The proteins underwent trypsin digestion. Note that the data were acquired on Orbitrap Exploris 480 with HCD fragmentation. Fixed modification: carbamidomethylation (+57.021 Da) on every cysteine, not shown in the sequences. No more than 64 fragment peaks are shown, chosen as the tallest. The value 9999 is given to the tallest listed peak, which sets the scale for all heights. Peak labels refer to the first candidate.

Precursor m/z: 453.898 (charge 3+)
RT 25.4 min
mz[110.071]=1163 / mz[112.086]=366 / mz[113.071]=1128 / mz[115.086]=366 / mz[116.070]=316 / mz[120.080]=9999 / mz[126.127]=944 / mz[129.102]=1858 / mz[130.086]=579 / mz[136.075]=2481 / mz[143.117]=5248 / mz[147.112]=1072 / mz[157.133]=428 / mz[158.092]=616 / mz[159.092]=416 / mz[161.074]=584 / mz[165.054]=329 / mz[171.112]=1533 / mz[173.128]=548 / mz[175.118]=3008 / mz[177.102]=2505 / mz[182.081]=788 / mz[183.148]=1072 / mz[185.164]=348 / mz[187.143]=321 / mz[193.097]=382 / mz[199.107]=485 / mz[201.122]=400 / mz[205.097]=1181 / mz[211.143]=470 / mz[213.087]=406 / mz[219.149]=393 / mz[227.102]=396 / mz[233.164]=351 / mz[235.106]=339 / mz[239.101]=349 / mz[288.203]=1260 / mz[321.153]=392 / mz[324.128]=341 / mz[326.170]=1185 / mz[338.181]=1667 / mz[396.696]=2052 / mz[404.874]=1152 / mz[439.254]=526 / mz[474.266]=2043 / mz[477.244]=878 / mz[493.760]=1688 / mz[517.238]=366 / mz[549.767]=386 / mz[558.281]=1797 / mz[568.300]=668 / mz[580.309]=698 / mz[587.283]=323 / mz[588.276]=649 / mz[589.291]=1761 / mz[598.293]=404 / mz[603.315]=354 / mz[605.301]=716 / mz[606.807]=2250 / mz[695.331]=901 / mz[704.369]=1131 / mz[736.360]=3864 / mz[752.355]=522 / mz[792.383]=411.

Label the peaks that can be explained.
175.118 (y1 +R), 288.203 (y2 +I), 493.760 (y7^2), 558.281 (y8^2 +E), 606.807 (y9^2 +P), 404.874 (y9^3), 158.092 (y1-NH3), 549.767 (y8-NH3^2), 598.293 (y9-NH3^2), 110.071 (Imm-H), 112.086 (Imm-R-NH3), 120.080 (Imm-F)

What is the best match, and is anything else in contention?
- FPEFREEHIR | high, 99%